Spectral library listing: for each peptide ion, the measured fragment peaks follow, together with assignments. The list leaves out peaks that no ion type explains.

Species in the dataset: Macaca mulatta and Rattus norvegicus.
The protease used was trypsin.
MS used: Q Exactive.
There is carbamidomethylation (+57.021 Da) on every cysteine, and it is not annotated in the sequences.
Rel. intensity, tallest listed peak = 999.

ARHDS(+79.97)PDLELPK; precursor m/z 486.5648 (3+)
102.05  112 imm(E)
110.07  112 imm(H)
129.10  453 y1-H2O
130.09  179 y1-NH3
147.11  310 y1
211.12  82 b2-NH3
226.15  214 y2-H2O
228.14  148 b2
240.62  109 b4++
244.16  999 y2
275.13  462 b5-H3PO4++
357.25  178 y3
365.20  142 b3
381.17  378 b7-H3PO4++
406.23  108 y7++
430.16  292 b7++
437.71  143 b8-H3PO4++
453.90  216 precursor-H3PO4+++
455.21  96 PDLE internal
480.23  128 b4
502.23  357 b9-H3PO4++
549.25  464 b5-H3PO4
551.22  112 b9++
558.77  110 b10-H3PO4++
599.37  186 y5
714.40  165 y6
761.32  179 b7-H3PO4
811.45  102 y7
1003.45  180 b9-H3PO4
How sure: 99%

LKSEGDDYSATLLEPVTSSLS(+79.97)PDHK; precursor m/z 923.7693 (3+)
197.13  157 PV internal
215.14  100 TL internal
242.18  101 b2
243.13  92 LE internal
251.10  48 YS internal
266.16  71 y2-H2O
280.16  50 PVT-H2O internal
284.17  196 y2
298.18  94 PVT internal
477.23  53 y9-H3PO4++
478.23  61 y4-H2O
496.25  263 y4
565.27  93 y5-H3PO4
575.29  230 y11-H3PO4++
584.26  59 b11++
615.28  59 y11-H2O++
624.28  152 y11++
631.80  104 b12-H2O++
640.80  48 b12++
663.24  45 y5
678.35  105 y6-H3PO4
745.34  82 b7
765.39  121 y7-H3PO4
852.42  190 y15++
863.36  90 y7
950.39  110 y8
953.47  314 y9-H3PO4
1033.43  46 y9-H2O
1051.44  233 y9
1066.46  139 b10
1149.58  999 y11-H3PO4
1167.51  326 b11
1229.56  135 y11-H2O
1247.56  591 y11
1262.59  139 b12-H2O
1278.63  152 y12-H3PO4
1280.59  377 b12
1358.59  121 y12-H2O
1375.67  49 b13-H2O
1376.64  62 b13-NH3
1393.68  180 b13
1489.68  51 y13
1504.71  81 b14-H2O
1522.72  320 b14
How sure: 99%

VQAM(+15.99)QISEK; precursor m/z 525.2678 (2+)
84.04  413 imm(E-H2O)
84.08  692 imm(K-NH3)
86.10  462 imm(L/I)
101.07  171 imm(Q)
102.06  366 imm(E)
104.05  59 imm(M)
129.10  999 y1-H2O
130.09  212 y1-NH3
147.11  386 y1
211.11  296 b2-NH3
228.13  428 b2
258.14  166 y2-H2O
276.15  161 y2
347.14  193 QAM(+15.99) internal
363.19  346 y3
466.73  143 y8-H2O++
476.27  162 y4
587.31  105 y5-NH3
604.32  103 y5
751.36  148 y6
758.40  569 y7-CH4SO
805.38  61 y7-NH3
822.40  560 y7
933.43  86 y8-NH3
How sure: 99%

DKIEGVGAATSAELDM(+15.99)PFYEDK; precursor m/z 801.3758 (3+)
201.09  112 AE internal
226.12  304 b2-H2O
227.10  122 b2-NH3
244.13  174 b2
245.13  121 PF internal
262.14  157 y2
373.17  151 y3-H2O
537.24  119 PFYE internal
554.24  143 y4
642.34  166 b6
699.37  207 b7
770.40  174 b8
798.36  999 y6
841.43  189 b9
945.40  123 y7
1060.42  413 y8
1173.51  151 y9
How sure: 99%

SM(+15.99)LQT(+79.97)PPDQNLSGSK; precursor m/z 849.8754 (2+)
129.10  263 y1-H2O
130.09  57 y1-NH3
147.11  93 y1
171.08  84 b2-CH4SO
235.07  545 b2
284.16  55 b3-CH4SO
291.16  108 y3
348.16  240 b3
378.20  157 y4
476.22  51 b4
521.76  56 y10++
559.25  162 b5-H3PO4
563.28  88 y11-H3PO4++
605.32  66 y6
665.32  65 PPDQNL internal
733.38  104 y7
945.47  183 y9
1024.50  77 y10-H2O
1042.51  999 y10
1125.55  301 y11-H3PO4
How sure: 99%